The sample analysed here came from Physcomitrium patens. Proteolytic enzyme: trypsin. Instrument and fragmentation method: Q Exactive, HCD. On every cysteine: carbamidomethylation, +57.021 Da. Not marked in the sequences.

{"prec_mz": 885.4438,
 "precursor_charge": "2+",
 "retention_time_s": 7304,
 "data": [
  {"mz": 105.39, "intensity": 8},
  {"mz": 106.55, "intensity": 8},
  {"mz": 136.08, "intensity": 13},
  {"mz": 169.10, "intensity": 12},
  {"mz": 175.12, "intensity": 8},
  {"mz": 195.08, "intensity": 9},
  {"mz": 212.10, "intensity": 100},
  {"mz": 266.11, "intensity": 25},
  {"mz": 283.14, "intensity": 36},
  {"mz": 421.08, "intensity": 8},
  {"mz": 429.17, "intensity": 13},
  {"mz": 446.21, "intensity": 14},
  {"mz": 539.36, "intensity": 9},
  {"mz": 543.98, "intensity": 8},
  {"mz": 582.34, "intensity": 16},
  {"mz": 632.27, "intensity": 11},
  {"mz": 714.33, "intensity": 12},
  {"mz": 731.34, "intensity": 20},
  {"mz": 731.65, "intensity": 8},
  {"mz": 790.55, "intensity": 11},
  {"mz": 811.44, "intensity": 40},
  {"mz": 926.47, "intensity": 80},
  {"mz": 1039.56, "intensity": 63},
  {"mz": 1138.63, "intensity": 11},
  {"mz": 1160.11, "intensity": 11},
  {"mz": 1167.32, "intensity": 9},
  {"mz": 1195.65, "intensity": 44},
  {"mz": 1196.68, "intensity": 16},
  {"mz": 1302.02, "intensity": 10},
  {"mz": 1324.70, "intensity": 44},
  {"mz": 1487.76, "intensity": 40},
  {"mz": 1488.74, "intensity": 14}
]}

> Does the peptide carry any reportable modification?
Yes. On the peptide: deamidation on N9.

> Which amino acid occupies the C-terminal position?
It is arginine (R).

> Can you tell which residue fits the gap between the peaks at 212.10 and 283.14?
A difference of 71.04 is observed; it matches alanine (A), residue mass 71.04.

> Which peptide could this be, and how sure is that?
- NPAYEGVIN[Deamidated]GTAPNPVR (0.99)

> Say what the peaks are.
136.08 immonium Y | 169.10 int PA | 175.12 y1 | 195.08 b2-NH3 | 212.10 b2 | 266.11 b3-NH3 | 283.14 b3 | 429.17 b4-NH3 | 446.21 b4 | 582.34 y5 | 632.27 b6 | 731.34 b7 | 811.44 y8 | 926.47 y9 | 1039.56 y10 | 1138.63 y11 | 1195.65 y12 | 1324.70 y13 | 1487.76 y14

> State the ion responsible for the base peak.
Assignment for m/z 212.10: b2, i.e. the first 2 residues (NP), charge 1+.

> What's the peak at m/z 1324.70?
The identity of the m/z 1324.70 peak is y13: the last 13 residues (EGVINGTAPNPVR), charge 1+.